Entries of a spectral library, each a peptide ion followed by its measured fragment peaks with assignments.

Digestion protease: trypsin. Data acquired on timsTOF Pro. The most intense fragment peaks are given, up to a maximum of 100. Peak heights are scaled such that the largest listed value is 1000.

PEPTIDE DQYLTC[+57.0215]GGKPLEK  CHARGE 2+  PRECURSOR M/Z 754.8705
• 244.089   22 b2
• 407.151   37 b3
• 408.171   11
• 486.294   37 y4
• 520.236   14 b4
• 614.394   11 y5
• 622.290   15
• 633.329   39 y11²⁺
• 745.873   59 prec-H2O²⁺
• 746.359   48 prec-NH3²⁺
• 888.462   24 y8
• 989.501   106 y9
• 997.286   10
• 1102.592   43 y10
• 1375.689   22 y12-H2O
• 1508.733   1000 prec
Reliability: 0.99

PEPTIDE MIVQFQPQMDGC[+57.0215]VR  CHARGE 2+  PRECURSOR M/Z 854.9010
• 209.432   12
• 217.135   27 a2
• 245.129   46 b2
• 276.133   21 int QF
• 286.141   10
• 293.159   27
• 341.214   22
• 344.200   51 b3
• 359.172   22
• 373.186   11 int FQP
• 375.200   39 int VQF
• 377.210   10
• 387.160   21
• 404.186   42
• 404.194   30 int QFQ
• 407.173   39
• 415.125   10
• 443.257   17
• 455.230   12 b4-NH3
• 472.185   16 int PQMD
• 472.253   116 b4
• 486.233   12
• 488.282   28 int IVQF
• 491.236   109 y4
• 501.252   15
• 503.261   26 int VQFQ
• 506.243   13
• 516.281   22
• 520.256   30
• 536.235   16
• 537.211   12
• 540.155   19
• 545.742   19 y9²⁺
• 574.309   33
• 591.329   42 a5
• 602.306   26 b5-NH3
• 606.262   62 y5
• 608.265   22
• 612.272   13
• 616.341   30
• 619.274   18 y10²⁺
• 619.322   156 b5
• 620.276   21
• 631.288   18
• 633.291   11
• 634.298   26
• 636.350   62
• 650.314   11
• 653.302   11
• 657.769   10
• 674.295   79 y11-H2O²⁺
• 685.309   14
• 689.239   14 int PQMDGC[+57.0215]
• 704.834   10
• 706.804   11
• 719.392   13 a6
• 730.356   17 b6-NH3
• 733.810   13
• 737.311   43 y6
• 739.697   10
• 744.188   10
• 747.379   128 b6
• 747.858   17
• 759.309   12
• 760.312   13
• 763.001   12
• 783.424   12
• 784.363   11
• 793.429   10
• 832.771   20
• 832.885   25
• 846.388   18 prec-NH3²⁺
• 846.437   21
• 848.333   17 y7-NH3
• 849.731   12
• 856.921   24
• 865.369   35 y7
• 877.383   11
• 944.393   27 y8-H2O
• 955.487   10
• 959.450   11
• 960.400   13
• 962.413   1000 y8
• 962.448   21
• 1072.459   41 y9-H2O
• 1073.444   19 y9-NH3
• 1090.475   266 y9
• 1218.563   10 b10
• 1222.511   13
• 1237.541   216 y10
• 1331.542   12
• 1348.579   125 y11-NH3
• 1365.596   99 y11
• 1429.633   29
• 1463.661   113
• 1464.667   127 y12
• 2561.337   17
• 2564.171   82
Reliability: 0.99

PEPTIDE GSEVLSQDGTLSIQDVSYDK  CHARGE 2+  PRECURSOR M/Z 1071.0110
• 446.219   11
• 458.257   17 a5
• 460.203   32
• 486.253   49 b5
• 512.233   35 y4
• 573.284   24 b6
• 611.302   13 y5
• 683.342   30 b7-H2O
• 701.351   12 b7
• 702.348   14
• 726.329   36 y6
• 728.337   15
• 816.367   52 b8
• 837.353   14 y7-NH3
• 855.380   16 b9-H2O
• 875.922   12 y16-H2O²⁺
• 934.462   17 y17²⁺
• 956.426   13 b10-H2O
• 967.468   21 y8
• 974.430   29 b10
• 977.449   11
• 1036.503   11 y9-H2O
• 1054.528   13
• 1056.498   10
• 1063.033   15
• 1064.492   42
• 1087.510   11 b11
• 1088.527   16
• 1108.166   15
• 2106.989   79
• 2123.004   120
• 2141.010   1000 prec
• 2141.883   67
Reliability: 0.99

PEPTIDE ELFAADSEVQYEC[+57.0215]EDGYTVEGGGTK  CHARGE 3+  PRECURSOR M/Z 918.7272
• 225.117   73
• 265.118   84
• 290.075   115
• 329.159   73
• 372.188   221 b3-H2O
• 390.238   74
• 393.209   77
• 408.225   96
• 415.178   94
• 419.121   147 int EC[+57.0215]E
• 419.223   90 y5
• 443.225   127 b4-H2O
• 454.145   80
• 455.264   76
• 461.238   104 b4
• 500.155   108
• 502.213   113
• 517.142   89
• 528.225   81
• 532.276   181 b5
• 534.143   80
• 536.748   147
• 548.267   691 y6
• 551.251   151
• 564.173   85
• 573.153   112
• 580.765   88
• 601.223   80
• 608.333   78
• 629.283   73 b6-H2O
• 631.317   92
• 643.732   92
• 644.170   76
• 646.291   291
• 647.332   100 y7
• 648.332   108
• 666.728   74
• 669.789   121
• 680.276   109
• 686.202   89
• 687.795   121
• 688.305   163
• 701.311   101
• 710.219   92
• 712.317   89
• 716.317   84 b7-H2O
• 725.348   89
• 733.351   88
• 735.337   78
• 737.311   86
• 742.625   86
• 746.349   73
• 748.382   677 y8
• 751.807   80
• 771.819   77
• 778.784   77
• 782.901   81
• 790.415   108
• 799.349   81
• 806.906   119
• 815.374   105
• 832.946   96
• 835.799   74
• 847.377   98
• 855.352   120
• 855.899   88
• 863.379   105 b8
• 866.408   162
• 874.876   81
• 875.413   140
• 888.873   155
• 888.909   73
• 896.333   172
• 896.854   105
• 896.881   92 y16²⁺
• 902.382   81
• 903.931   86
• 911.445   417 y9
• 920.879   98
• 929.396   82
• 968.458   125 y10
• 969.468   163
• 994.303   86
• 995.442   76
• 997.946   74
• 1013.410   105
• 1017.848   88
• 1072.483   135 b10-H2O
• 1083.497   270 y11
• 1090.500   167 b10
• 1092.383   100
• 1175.175   76
• 1337.581   84
• 1364.606   194 b12-H2O
• 1372.581   155 y13
• 1373.567   189
• 1501.625   98 y14
• 1817.926   342
• 1837.741   342
• 1838.835   1000
Reliability: 0.99

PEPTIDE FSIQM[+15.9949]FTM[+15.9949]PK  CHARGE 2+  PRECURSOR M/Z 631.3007
• 235.103   54 b2
• 242.146   61
• 244.162   143 y2
• 276.100   58
• 295.107   41
• 296.106   48
• 315.150   38
• 327.203   46 y3-CH4SO
• 329.173   155
• 329.216   36
• 361.122   49
• 369.162   37
• 369.862   35
• 378.145   53
• 384.194   45
• 384.209   76
• 391.199   162 y3
• 406.142   99
• 407.695   34
• 417.194   72
• 425.179   47
• 426.206   41
• 428.249   247 y4-CH4SO
• 439.700   35
• 440.189   35
• 443.203   65
• 444.190   51
• 461.181   189
• 475.163   36
• 475.748   40
• 476.213   87 int SIQM[+15.9949]
• 477.254   41
• 479.194   51
• 482.253   60
• 485.263   61
• 488.187   42
• 489.170   38
• 492.249   324 y4
• 497.733   74
• 500.204   45
• 506.210   96
• 507.190   53
• 525.193   80
• 525.764   61
• 535.220   73
• 543.192   69 int M[+15.9949]FTM[+15.9949]
• 558.300   43
• 571.242   55
• 572.215   49
• 573.298   50
• 575.317   406 y5-CH4SO
• 578.295   40
• 588.237   69
• 589.224   80
• 590.295   92
• 595.279   35
• 607.247   35
• 622.312   125
• 636.218   48
• 637.292   59
• 639.312   1000 y5
• 639.338   35
• 653.235   51
• 658.350   399
• 671.252   106
• 687.320   38
• 695.326   104
• 703.333   46
• 706.318   75
• 722.351   890 y6-CH4SO
• 741.369   46
• 743.368   43
• 752.338   43 b6-H2O
• 752.376   36
• 760.389   46
• 768.336   78 y6-H2O
• 769.384   338
• 770.341   46 b6
• 786.349   796 y6
• 786.411   238
• 824.380   43
• 832.389   222
• 832.398   69
• 833.384   493
• 850.405   955 y7-CH4SO
• 896.384   892 y7-H2O
• 899.504   70
• 900.496   164
• 914.406   644
• 914.410   111 y7
• 963.494   289 y8-CH4SO
• 986.522   77
• 992.459   146
• 1009.474   38 y8-H2O
• 1027.492   331 y8
• 1050.525   296 y9-CH4SO
• 1096.511   49 y9-H2O
• 1105.490   70
• 1114.532   138 y9
• 1197.591   94
Reliability: 0.99